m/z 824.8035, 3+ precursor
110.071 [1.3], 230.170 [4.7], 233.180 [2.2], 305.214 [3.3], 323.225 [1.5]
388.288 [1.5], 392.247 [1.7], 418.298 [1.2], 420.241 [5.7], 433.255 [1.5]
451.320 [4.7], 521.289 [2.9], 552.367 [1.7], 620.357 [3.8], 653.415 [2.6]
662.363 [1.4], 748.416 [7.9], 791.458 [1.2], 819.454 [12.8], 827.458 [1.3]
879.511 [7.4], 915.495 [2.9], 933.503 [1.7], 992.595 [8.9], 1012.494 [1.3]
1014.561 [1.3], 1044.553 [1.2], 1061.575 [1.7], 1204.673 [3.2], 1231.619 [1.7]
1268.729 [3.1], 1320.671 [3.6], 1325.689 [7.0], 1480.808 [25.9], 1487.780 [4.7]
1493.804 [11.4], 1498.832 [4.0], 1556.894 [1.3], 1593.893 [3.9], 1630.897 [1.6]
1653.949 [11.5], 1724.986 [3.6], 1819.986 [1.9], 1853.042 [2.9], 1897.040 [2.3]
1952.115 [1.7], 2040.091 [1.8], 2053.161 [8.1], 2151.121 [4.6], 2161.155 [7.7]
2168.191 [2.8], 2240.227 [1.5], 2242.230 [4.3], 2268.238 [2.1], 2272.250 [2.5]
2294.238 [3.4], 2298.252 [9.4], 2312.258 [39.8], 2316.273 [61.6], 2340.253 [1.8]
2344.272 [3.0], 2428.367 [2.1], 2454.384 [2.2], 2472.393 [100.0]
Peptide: (tmtpro)-DTVQAPPVRPDLPETTK(tmtpro)
Conf.: very strong
PTMs: a TMTpro tag on the N-terminus and a TMTpro tag on K17
Precursor error: +0.2 ppm
Bond coverage: 12 of 16
Precursor neutral mass: 2471.389 Da
Residues the ladder does not order: P7-R9, P10-D11, P13-E14
Peak labels: 451.320 y1+, 552.367 y2+, 653.415 y3+, 879.511 y5+, 992.595 y6+, 1204.673 y8+, 1556.894 y11+, 1653.949 y12+, 1724.986 y13+, 1853.042 y14+, 1952.115 y15+, 2053.161 y16+, 420.241 b1+, 521.289 b2+, 620.357 b3+, 748.416 b4+, 819.454 b5+, 1268.729 b9+, 1480.808 b11+, 1593.893 b12+, 1819.986 b14+, 392.247 a1+, 791.458 a5+, 2472.393 precursor+, 662.363 internal PPVRPD, 305.214 whole tag

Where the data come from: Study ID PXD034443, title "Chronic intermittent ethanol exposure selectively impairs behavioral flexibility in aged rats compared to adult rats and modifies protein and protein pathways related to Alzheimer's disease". The biological source of the sample is Rattus norvegicus. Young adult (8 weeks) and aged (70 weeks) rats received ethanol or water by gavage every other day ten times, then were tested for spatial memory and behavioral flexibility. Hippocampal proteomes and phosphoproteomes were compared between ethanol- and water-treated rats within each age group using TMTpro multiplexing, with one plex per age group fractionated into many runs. Recorded for this sample: material: hippocampus; time: young adult (8 weeks old at start); tmt mix: ethanol gavage and water gavage rats; fraction: 20. Digestion: trypsin. Acquisition instrument: Q Exactive HF.